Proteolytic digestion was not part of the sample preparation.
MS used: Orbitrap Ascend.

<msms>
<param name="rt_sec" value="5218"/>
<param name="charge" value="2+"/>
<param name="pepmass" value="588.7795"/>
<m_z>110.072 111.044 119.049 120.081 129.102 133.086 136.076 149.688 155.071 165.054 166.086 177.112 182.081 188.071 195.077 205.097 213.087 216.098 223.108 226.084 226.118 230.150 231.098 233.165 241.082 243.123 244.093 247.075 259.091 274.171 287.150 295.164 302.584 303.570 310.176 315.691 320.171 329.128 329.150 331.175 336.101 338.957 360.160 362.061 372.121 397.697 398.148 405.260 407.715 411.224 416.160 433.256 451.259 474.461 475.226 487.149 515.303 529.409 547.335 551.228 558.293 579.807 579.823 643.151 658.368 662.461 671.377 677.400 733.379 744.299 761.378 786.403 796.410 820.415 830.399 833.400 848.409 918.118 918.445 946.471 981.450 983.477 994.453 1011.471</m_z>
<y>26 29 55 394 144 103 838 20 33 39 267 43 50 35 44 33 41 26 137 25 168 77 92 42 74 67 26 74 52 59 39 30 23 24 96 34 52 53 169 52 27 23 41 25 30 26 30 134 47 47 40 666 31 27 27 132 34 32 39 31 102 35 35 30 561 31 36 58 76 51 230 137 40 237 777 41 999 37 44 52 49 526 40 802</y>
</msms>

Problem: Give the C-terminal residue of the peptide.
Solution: F, that is, phenylalanine.

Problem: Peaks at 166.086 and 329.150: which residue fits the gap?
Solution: The peaks are 163.064 apart, matching tyrosine (Y) with residue mass 163.063.

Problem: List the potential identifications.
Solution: RYLPQCSYF
Confidence in the match: high, 99%

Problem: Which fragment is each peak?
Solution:
m/z 166.09: y(1)
m/z 329.15: y(2)
m/z 744.30: y(6)
m/z 320.17: b(2)
m/z 433.26: b(3)
m/z 658.37: b(5)
m/z 761.38: b(6)
m/z 848.41: b(7)
m/z 1011.47: b(8)
m/z 830.40: b(7)-H2O
m/z 994.45: b(8)-NH3
m/z 405.26: a(3)
m/z 733.38: a(6)
m/z 820.42: a(7)
m/z 983.48: a(8)
m/z 226.12: int(PQ)
m/z 329.13: int(PQC)
m/z 416.16: int(PQCS)
m/z 120.08: F immonium
m/z 136.08: Y immonium